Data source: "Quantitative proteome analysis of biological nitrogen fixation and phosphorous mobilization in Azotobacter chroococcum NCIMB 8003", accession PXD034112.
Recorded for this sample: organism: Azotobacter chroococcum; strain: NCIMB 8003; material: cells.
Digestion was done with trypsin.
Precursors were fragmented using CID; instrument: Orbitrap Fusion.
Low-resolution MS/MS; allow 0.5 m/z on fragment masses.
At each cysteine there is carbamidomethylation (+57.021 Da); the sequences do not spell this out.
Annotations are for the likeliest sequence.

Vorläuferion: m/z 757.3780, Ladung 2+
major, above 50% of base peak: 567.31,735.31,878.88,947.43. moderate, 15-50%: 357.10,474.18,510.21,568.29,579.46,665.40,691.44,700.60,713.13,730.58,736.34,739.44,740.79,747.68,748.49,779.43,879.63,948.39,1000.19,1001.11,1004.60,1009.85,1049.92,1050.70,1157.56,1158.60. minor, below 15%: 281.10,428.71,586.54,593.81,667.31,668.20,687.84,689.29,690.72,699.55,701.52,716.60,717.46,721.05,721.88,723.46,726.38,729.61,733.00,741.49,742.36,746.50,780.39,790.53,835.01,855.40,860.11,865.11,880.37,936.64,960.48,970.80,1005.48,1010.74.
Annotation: 947.43 -> y8; 567.31 -> b6; 735.31 -> y6; 510.21 -> y4; 579.46 -> y10(2+); 948.39 -> y8 13C; 1157.56 -> y10; 1004.60 -> b10; 779.43 -> b8; 748.49 -> precursor-18(2+); 357.10 -> b4; 736.34 -> y6 13C; 665.40 -> y12(2+); 1158.60 -> y10 13C; 474.18 -> y8(2+); 568.29 -> b6 13C; 780.39 -> b8 13C; 1005.48 -> b10 13C
Best match: LAGDPLPDPQPQEH
Confidence: good
Could also be: -
PTMs: none; Molecular formula: C66H100N18O23; Monoisotopic mass: 1512.7209 Da; Precursor error: +13.6 ppm; Neutral mass: 1512.741 Da